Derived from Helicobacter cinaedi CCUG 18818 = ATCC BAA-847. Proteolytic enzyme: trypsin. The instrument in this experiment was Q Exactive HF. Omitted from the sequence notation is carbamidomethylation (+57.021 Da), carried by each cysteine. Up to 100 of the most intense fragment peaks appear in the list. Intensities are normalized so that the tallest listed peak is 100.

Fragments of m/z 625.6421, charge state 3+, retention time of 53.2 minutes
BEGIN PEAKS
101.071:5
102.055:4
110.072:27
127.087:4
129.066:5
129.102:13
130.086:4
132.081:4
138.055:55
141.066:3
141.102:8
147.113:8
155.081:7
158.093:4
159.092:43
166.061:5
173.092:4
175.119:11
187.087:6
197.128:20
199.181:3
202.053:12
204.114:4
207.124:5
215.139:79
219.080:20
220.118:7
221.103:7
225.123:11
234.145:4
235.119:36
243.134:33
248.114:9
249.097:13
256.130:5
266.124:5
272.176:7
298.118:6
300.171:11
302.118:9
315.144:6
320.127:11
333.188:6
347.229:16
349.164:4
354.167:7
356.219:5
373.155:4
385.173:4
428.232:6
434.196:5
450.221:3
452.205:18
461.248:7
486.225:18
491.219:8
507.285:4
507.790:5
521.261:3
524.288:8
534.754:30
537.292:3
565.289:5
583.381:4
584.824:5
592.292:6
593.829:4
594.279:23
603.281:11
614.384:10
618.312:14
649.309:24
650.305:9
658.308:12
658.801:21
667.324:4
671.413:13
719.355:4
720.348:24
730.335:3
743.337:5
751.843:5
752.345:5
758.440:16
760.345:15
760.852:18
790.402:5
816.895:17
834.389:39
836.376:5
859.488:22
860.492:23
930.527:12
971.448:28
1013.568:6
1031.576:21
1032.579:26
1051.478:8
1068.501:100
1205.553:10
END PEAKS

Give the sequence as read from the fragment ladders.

The precursor ion at m/z 625.6421 carries charge 3+, so its neutral mass is 1873.904 Da.

The y ions, taken from the C-terminus, build up from water plus a proton (19.018):
y1 175.119: +156.101 = R
y3 333.188: +158.069 = tentatively A + S, or G + T, order unknown
y4 461.248: +128.060 = Q
y5 592.292: +131.044 = M
y6 649.309: +57.017 = G
y7 720.348: +71.039 = A
y8 834.389: +114.041 = N
y9 971.448: +137.059 = H
y10 1068.501: +97.053 = P
y11 1205.553: +137.052 = H
The last y ion falls 669.36 short of MH+, which corresponds to a stretch that the mass alone does not identify

b series (read from the N-terminus; start 1.007, a proton):
b2 243.134: +242.127 = tentatively E + L/I, or K + N, order unknown
b3 356.219: +113.085 = L/I

Across the two ladders, b 356.219 to the complement of y 1205.553: 314.15 = tentatively Q + W, order unknown

Partial sequence: {242.127}L{314.15}HPHNAGMQ{158.069}R. Mass does not tell L from I, so L stands for either.

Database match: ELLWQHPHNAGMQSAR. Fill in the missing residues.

EL weighs 242.127, for the gap of 242.127.
WQ weighs 314.138, for the gap of 314.15.
SA weighs 158.069, for the gap of 158.069.
Its calculated mass is 1873.901 Da, and the precursor gives 1873.904.

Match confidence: 99%
Peak labels:
y10+ 1068.501
a2+ 215.139
imm W 159.092
y8+ 834.389
internal HP 235.119
b2+ 243.134
y10++ 534.754
y9+ 971.448
imm H 110.072
y7+ 720.348
y6+ 649.309
y11-H2O++ 594.279
y12-NH3++ 658.801
y13++ iso1 760.852
y9++ 486.225
internal WQH 452.205
y14++ 816.895
y13++ 760.345
y12-H2O++ 658.308
internal LW 300.171
y11++ 603.281
y1+ 175.119
b2-H2O+ 225.123
y11+ 1205.553
y10-NH3+ 1051.478
b4-H2O+ 524.288
internal LW-CO 272.176
y4+ 461.248
internal WQ 315.144
y3+ 333.188
internal LWQ 428.232
y5+ 592.292
y13-NH3++ iso1 752.345
y13-NH3++ 751.843
b3+ 356.219
internal LWQH 565.289
imm Q 101.071
internal QH 266.124
internal AG 129.066
internal HP-CO 207.124
y12++ 667.324
y1-NH3+ 158.093
internal PHN 349.164
a1+ 102.055
b8++ 521.261
Probably co-isolated: AM[Oxidation]TATSGPGISLK (2+), giving y1+ 147.113, b2+ 219.080, b3+ 320.127, y3+ 347.229, y6+ 614.384, y7+ 671.413, y8+ 758.440, y9+ 859.488, y10+ 930.527, y11+ 1031.576